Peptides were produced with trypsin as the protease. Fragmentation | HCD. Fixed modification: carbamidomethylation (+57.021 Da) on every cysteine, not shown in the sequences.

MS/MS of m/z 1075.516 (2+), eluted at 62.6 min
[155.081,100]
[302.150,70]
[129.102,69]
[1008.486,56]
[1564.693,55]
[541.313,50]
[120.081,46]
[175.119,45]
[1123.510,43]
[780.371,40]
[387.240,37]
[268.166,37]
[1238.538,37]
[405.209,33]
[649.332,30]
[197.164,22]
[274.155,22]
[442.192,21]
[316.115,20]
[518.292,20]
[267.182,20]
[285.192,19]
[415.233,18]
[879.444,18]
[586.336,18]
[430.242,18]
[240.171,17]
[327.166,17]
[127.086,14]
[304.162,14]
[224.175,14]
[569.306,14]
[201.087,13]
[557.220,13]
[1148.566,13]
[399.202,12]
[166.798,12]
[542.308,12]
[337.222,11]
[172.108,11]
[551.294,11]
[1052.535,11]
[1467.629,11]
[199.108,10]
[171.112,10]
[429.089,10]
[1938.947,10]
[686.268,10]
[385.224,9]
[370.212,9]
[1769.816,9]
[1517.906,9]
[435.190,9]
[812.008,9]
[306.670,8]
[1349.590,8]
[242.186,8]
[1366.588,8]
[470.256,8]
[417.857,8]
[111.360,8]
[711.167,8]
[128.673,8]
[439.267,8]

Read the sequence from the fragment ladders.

With m/z 1075.516 and charge 2+, the precursor has a neutral mass of 2149.017 Da.

y series, reading in from the C-terminus, initial value water plus a proton (19.018):
y1 175.119: +156.101 = R
y2 304.162: +129.043 = E
y3 405.209: +101.047 = T
y4 518.292: +113.083 = L/I
y5 649.332: +131.040 = M
y6 780.371: +131.039 = M
y7 879.444: +99.073 = V
y8 1008.486: +129.042 = E
y9 1123.510: +115.024 = D
y10 1238.538: +115.028 = D
y11 1366.588: +128.050 = Q
y12 1467.629: +101.041 = T
y13 1564.693: +97.064 = P
Interval from the last y ion to the full peptide (MH+): 585.33 = a gap, not read here

b series read N-terminus first; origin at a proton (1.007):
b1 172.108: +171.101 = K with the terminal +43.01
b2 285.192: +113.084 = L/I
b4 439.267: +154.075 = perhaps G + P (order unknown)
b5 586.336: +147.069 = F

Sequence with mass gaps: (+43.01)-KL[gap 154.075]FPTQDDEVMMLTER. Read L as L or I.

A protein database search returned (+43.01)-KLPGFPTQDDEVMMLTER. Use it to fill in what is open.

154.075 Da is PG, whose residues add up to 154.074.
The whole peptide comes to 2149.018 Da, against 2149.017 measured.

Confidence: very strong
Assigned peaks: 120.081 is F immonium, 127.086 is int(PG-CO), 155.081 is int(PG), 171.112 is int(PT-CO), 172.108 is b(1), 175.119 is y(1), 199.108 is int(PT), 267.182 is b(2)-H2O, 268.166 is b(2)-NH3, 285.192 is b(2), 302.150 is int(PGF), 304.162 is y(2), 327.166 is int(PTQ), 399.202 is int(PGFP), 405.209 is y(3), 415.233 is int(LPGF), 439.267 is b(4), 442.192 is int(PTQD), 518.292 is y(4), 557.220 is int(PTQDD), 569.306 is b(5)-NH3, 586.336 is b(5), 649.332 is y(5), 780.371 is y(6), 879.444 is y(7), 1008.486 is y(8), 1123.510 is y(9), 1238.538 is y(10), 1366.588 is y(11), 1467.629 is y(12), 1564.693 is y(13)